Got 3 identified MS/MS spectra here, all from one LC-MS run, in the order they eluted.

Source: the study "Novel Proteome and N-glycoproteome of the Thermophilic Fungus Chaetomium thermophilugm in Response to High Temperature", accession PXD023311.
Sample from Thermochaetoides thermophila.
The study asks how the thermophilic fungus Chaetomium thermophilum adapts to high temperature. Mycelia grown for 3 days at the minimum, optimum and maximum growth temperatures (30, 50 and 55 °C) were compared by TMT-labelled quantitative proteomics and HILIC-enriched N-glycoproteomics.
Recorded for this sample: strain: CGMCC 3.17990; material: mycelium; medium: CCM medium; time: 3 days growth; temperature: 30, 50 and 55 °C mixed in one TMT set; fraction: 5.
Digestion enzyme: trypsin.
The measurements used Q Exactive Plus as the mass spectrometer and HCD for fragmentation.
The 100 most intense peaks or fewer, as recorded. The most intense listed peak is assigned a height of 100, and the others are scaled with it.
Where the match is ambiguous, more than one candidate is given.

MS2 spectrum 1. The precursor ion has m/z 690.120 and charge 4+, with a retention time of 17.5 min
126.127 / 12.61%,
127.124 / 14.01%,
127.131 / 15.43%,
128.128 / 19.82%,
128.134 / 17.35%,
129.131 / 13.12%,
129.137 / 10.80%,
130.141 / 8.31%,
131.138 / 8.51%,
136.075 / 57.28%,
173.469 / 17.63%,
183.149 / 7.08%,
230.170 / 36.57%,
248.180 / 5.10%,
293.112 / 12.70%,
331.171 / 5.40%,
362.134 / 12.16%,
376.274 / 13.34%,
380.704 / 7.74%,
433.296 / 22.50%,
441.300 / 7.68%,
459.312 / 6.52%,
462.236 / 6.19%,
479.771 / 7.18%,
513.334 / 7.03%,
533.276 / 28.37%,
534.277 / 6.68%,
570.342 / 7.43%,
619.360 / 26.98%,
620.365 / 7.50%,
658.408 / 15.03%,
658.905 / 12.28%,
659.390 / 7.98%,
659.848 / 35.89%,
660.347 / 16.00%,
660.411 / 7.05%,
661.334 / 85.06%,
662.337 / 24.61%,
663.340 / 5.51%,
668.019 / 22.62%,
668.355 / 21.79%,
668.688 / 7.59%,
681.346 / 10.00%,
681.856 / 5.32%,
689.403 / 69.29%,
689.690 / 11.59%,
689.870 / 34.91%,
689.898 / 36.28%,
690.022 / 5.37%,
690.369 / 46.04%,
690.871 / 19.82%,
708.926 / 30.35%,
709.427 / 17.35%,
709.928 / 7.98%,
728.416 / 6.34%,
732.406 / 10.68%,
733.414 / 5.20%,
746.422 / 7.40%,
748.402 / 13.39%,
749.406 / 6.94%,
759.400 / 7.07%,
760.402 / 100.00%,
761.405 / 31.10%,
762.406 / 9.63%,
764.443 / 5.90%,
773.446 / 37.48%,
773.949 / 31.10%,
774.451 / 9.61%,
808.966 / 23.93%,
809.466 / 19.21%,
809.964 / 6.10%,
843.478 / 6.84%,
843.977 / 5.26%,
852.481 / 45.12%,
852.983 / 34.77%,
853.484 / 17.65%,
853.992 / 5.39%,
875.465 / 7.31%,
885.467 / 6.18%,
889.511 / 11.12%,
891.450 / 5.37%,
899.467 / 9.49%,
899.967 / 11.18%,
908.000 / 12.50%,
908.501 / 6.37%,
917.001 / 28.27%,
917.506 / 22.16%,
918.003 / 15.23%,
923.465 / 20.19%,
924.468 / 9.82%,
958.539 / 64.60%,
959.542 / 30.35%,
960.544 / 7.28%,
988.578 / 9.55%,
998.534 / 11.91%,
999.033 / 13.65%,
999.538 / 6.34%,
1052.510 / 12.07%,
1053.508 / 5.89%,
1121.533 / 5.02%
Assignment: (+229.16)-TSN(+0.98)QVYESAETK(+229.16)PLEGEGK(+229.16) via the M+2 peak (prob. 90%)
Share of listed intensity explained: 72%; Order taken from the database: T1-N3, P13-L14, G16-E17
Ion assignments: y1 +K(+229.16) (376.274), y2 +G (433.296), y4 +GE (619.360), y5 +E (748.402), y7 +PL (958.539), y7(2+) (479.771), y8(2+) +K(+229.16) (658.408), y9(2+) +T (708.926), y10(2+) +E (773.446), y11(2+) +A (808.966), y12(2+) +S (852.481), y13(2+) +E (917.001), y14(2+) +Y (998.534), b3 +(+229.16)-TSN(+0.98) (533.276), b4 +Q (661.334), b5 +V (760.402), b6 +Y (923.465), b7 +E (1052.510), b12(2+) (899.467), y6-H2O (843.478), y10-H2O(2+) (764.443), y13-H2O(2+) (908.000), b8-H2O (1121.533), a5 (732.406), YE internal (293.112), TK(+229.16)-H2O internal (441.300), TK(+229.16) internal (459.312), AETK(+229.16) internal (659.390), Y immonium (136.075), cleaved tag (230.170), tag reporter (126.127), tag reporter (127.124), tag reporter (127.131), tag reporter (128.128), tag reporter (128.134), tag reporter (129.131), tag reporter (129.137), tag reporter (130.141), tag reporter (131.138), b3 M+1 (534.277), y4 M+1 (620.365), y8(2+) M+1 (658.905), b4 M+1 (662.337), b4 M+2 (663.340), y9(2+) M+1 (709.427), y9(2+) M+2 (709.928), a5 M+1 (733.414), y5 M+1 (749.406), b5 M+1 (761.405), b5 M+2 (762.406), y10(2+) M+1 (773.949), y10(2+) M+2 (774.451), y11(2+) M+1 (809.466), y11(2+) M+2 (809.964), y12(2+) M+1 (852.983), y12(2+) M+2 (853.484), y12(2+) M+3 (853.992), b12(2+) M+1 (899.967), y13-H2O(2+) M+1 (908.501), y13(2+) M+1 (917.506), y13(2+) M+2 (918.003), b6 M+1 (924.468), y7 M+1 (959.542), y7 M+2 (960.544), y14(2+) M+1 (999.033), y14(2+) M+2 (999.538), b7 M+1 (1053.508)

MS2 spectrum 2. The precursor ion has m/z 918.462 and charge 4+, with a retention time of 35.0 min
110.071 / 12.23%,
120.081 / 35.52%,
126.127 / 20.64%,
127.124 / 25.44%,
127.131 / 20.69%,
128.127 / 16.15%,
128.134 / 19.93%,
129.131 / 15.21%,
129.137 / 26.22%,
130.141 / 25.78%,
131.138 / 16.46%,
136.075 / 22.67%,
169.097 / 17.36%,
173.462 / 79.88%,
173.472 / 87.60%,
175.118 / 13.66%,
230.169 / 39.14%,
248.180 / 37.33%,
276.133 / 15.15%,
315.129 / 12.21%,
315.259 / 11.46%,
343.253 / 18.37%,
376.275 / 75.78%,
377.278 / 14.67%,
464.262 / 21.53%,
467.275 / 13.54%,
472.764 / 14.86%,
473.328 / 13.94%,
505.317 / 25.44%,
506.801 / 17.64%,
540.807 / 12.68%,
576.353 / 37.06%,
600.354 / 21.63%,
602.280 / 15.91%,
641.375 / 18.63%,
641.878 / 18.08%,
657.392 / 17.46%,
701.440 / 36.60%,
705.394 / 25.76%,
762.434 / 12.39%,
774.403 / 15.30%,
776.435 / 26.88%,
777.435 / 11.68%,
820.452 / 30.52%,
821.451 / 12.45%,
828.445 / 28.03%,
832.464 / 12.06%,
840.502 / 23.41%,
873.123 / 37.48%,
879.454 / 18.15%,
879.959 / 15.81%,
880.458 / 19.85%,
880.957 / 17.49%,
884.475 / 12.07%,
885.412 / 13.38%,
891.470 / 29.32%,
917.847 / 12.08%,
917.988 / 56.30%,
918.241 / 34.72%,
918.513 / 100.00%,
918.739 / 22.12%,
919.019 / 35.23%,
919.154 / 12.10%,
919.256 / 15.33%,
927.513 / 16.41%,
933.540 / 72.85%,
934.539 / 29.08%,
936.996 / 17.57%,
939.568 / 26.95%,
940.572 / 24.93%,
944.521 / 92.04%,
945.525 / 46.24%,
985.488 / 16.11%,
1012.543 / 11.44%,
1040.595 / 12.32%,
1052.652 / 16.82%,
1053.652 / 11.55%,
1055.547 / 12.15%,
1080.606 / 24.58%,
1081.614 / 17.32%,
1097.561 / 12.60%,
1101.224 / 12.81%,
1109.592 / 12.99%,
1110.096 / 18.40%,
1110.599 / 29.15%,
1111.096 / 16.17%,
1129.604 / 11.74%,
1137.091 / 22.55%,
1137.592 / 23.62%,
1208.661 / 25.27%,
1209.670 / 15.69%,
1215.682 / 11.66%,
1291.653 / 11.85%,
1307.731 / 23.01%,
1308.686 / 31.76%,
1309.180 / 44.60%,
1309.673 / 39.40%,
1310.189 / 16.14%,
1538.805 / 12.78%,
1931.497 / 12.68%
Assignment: (+229.16)-LWQYIFQVC(+57.02)AVGQEQSSSAENAPAAEAEK(+229.16) via the M+1 peak (prob. 98%)
Share of listed intensity explained: 40%; Order taken from the database: W2-Q3, C9-A10, V11-E20, N21-A22, P23-A24
Ion assignments: y1 +K(+229.16) (376.275), y2 +E (505.317), y3 +A (576.353), y4 +E (705.394), y5 +A (776.435), y7 +PA (944.521), y7(2+) (472.764), y9 +NA (1129.604), b1 +(+229.16)-L (343.253), b3 +WQ (657.392), b4 +Y (820.452), b5 +I (933.540), b6 +F (1080.606), b7 +Q (1208.661), b8 +V (1307.731), b10 +C(+57.02)A (1538.805), a1 (315.259), GQE internal (315.129), F immonium (120.081), Y immonium (136.075), cleaved tag (230.169), tag reporter (126.127), tag reporter (127.124), tag reporter (127.131), tag reporter (128.127), tag reporter (128.134), tag reporter (129.131), tag reporter (129.137), tag reporter (130.141), tag reporter (131.138), y1 M+1 (377.278), y5 M+1 (777.435), b4 M+1 (821.451), b5 M+1 (934.539), y7 M+1 (945.525), b6 M+1 (1081.614), b7 M+1 (1209.670)

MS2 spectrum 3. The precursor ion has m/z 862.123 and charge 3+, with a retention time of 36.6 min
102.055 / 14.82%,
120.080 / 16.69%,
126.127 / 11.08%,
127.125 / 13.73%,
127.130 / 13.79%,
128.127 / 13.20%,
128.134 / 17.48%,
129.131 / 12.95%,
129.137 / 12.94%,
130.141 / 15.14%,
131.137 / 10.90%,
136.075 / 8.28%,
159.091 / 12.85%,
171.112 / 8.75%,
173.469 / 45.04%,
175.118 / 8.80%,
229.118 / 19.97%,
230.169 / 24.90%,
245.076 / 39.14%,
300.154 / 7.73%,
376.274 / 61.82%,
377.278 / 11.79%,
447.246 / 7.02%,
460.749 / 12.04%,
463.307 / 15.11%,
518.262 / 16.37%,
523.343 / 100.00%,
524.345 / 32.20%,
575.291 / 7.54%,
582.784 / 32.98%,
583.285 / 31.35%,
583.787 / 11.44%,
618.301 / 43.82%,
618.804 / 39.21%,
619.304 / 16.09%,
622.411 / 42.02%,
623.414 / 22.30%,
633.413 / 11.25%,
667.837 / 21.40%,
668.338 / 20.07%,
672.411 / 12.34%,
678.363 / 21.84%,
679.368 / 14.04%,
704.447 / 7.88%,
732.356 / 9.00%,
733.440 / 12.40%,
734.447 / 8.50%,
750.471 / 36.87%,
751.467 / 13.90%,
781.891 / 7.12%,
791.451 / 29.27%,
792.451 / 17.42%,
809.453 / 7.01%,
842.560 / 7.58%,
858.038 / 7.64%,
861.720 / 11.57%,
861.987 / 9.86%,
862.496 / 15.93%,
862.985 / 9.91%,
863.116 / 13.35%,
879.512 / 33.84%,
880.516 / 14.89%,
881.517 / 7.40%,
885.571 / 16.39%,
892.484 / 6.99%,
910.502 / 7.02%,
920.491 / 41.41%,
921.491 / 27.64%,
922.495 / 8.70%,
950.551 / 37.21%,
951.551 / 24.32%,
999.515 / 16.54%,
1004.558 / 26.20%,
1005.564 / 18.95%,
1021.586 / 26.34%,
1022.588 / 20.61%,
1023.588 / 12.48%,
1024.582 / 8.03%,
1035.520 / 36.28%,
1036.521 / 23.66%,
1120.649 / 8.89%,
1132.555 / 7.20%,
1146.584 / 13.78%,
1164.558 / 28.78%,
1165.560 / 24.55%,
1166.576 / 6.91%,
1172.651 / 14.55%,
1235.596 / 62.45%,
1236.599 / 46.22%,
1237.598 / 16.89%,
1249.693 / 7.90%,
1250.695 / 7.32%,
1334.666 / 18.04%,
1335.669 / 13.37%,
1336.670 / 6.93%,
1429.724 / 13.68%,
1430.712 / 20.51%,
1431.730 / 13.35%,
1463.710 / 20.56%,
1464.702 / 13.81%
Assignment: (+229.16)-YLGDLEDEAVEVAAEQVFK(+229.16) via the M+1 peak (prob. 99%)
Share of listed intensity explained: 69%; Order taken from the database: Y1-D4
Ion assignments: y1 +K(+229.16) (376.274), y2 +F (523.343), y3 +V (622.411), y4 +Q (750.471), y5 +E (879.512), y6 +A (950.551), y7 +A (1021.586), y8 +V (1120.649), y9 +E (1249.693), b4 (678.363), b5 +L (791.451), b6 +E (920.491), b7 +D (1035.520), b8 +E (1164.558), b9 +A (1235.596), b10 +V (1334.666), b11 +E (1463.710), y4-NH3 (733.440), y7-NH3 (1004.558), LG internal (171.112), DL internal (229.118), ED internal (245.076), EAV internal (300.154), E immonium (102.055), F immonium (120.080), Y immonium (136.075), cleaved tag (230.169), tag reporter (126.127), tag reporter (127.125), tag reporter (127.130), tag reporter (128.127), tag reporter (128.134), tag reporter (129.131), tag reporter (129.137), tag reporter (130.141), tag reporter (131.137), y1 M+1 (377.278), y2 M+1 (524.345), y3 M+1 (623.414), b4 M+1 (679.368), y4-NH3 M+1 (734.447), y4 M+1 (751.467), b5 M+1 (792.451), y5 M+1 (880.516), y5 M+2 (881.517), b6 M+1 (921.491), b6 M+2 (922.495), y6 M+1 (951.551), y7-NH3 M+1 (1005.564), y7 M+1 (1022.588), y7 M+2 (1023.588), y7 M+3 (1024.582), b7 M+1 (1036.521), b8 M+1 (1165.560), b9 M+1 (1236.599), b9 M+2 (1237.598), y9 M+1 (1250.695), b10 M+1 (1335.669), b10 M+2 (1336.670), b11 M+1 (1464.702)